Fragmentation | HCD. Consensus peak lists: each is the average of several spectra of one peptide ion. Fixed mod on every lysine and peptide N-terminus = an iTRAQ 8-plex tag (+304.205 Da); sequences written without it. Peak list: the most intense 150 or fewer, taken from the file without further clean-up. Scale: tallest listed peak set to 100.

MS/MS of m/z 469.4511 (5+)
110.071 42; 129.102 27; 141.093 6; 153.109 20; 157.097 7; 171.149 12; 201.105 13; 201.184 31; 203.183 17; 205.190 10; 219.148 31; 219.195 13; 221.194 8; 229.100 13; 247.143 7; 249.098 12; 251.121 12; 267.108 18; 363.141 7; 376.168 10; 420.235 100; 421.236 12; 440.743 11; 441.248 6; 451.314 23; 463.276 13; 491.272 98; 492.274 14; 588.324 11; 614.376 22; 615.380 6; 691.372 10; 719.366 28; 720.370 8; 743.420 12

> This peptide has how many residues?
A total of 15 residues.

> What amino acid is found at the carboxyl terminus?
Lysine (K).

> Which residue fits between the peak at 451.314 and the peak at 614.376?
The gap amounts to 163.062; the matching residue is tyrosine (Y) at residue mass 163.063.

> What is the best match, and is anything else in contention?
#1 DAPMFVVGVNEHEYK [99%]

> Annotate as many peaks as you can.
- 420.235: b1
- 491.272: b2
- 110.071: H immonium
- 219.148: internal FV-CO
- 719.366: b4
- 129.102: internal VG-CO
- 451.314: y1
- 614.376: y2
- 267.108: internal EH
- 492.274: b2 isotope
- 201.105: internal PM-CO
- 229.100: internal PM
- 463.276: a2
- 743.420: y3
- 249.098: internal EH-H2O
- 421.236: b1 isotope
- 440.743: y4^2+
- 588.324: b3
- 376.168: internal PMF
- 691.372: a4
- 720.370: b4 isotope
- 157.097: internal VG
- 247.143: internal FV
- 441.248: y4^2+ isotope
- 615.380: y2 isotope

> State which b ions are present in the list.
b1, b2, b3 and b4.

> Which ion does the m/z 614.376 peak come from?
Identity of m/z 614.376: y2 - the last 2 residues (YK), charge 1+.

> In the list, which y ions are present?
y1, y2, y3 and y4.

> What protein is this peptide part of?
Glyceraldehyde-3-phosphate dehydrogenase GAPC2, cytosolic (GAPC2, Q9FX54), residues 131 to 145; the same sequence is also encoded elsewhere (other genes: 1).